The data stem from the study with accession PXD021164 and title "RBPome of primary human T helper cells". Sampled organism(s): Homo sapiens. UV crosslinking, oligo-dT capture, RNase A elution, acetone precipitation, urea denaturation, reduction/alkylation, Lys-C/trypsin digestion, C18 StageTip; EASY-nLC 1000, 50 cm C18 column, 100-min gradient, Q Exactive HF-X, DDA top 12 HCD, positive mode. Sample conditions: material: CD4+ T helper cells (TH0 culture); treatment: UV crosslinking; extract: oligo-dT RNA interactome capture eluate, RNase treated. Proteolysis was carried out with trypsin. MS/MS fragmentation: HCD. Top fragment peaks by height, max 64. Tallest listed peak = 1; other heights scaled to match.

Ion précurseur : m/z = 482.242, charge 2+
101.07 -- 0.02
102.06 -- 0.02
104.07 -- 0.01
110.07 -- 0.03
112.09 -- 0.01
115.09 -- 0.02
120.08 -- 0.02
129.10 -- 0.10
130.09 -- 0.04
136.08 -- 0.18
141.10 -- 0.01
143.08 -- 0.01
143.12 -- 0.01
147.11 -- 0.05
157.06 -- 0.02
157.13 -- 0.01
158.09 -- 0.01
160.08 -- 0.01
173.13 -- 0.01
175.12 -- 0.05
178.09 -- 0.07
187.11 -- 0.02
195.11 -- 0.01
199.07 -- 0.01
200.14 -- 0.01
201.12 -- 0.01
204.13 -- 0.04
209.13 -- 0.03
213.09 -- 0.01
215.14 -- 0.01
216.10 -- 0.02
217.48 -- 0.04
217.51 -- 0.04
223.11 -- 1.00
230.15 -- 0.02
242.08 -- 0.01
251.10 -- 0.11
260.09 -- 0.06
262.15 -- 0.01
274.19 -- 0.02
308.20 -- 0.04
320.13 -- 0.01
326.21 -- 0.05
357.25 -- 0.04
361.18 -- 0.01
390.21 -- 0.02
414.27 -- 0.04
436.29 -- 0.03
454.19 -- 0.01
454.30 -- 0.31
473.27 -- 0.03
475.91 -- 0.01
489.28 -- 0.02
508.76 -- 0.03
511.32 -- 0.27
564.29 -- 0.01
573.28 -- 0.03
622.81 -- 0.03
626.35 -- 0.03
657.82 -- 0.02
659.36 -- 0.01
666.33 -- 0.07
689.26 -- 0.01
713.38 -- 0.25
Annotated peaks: 129.10 is y1-H2O | 130.09 is y1-NH3 | 136.08 is imm(Y) | 147.11 is y1 | 195.11 is internal-PP | 223.11 is a2 | 242.08 is internal-SD(cam)-H2O | 251.10 is b2 | 260.09 is internal-SD(cam) | 308.20 is internal-PPL | 320.13 is b3-H2O | 357.25 is y3 | 436.29 is y4-H2O | 454.19 is internal-SD(cam)PP | 454.30 is y4 | 626.35 is y5 | 713.38 is y6
Interpretation: SYSD(cam)PPLK, likely, 75%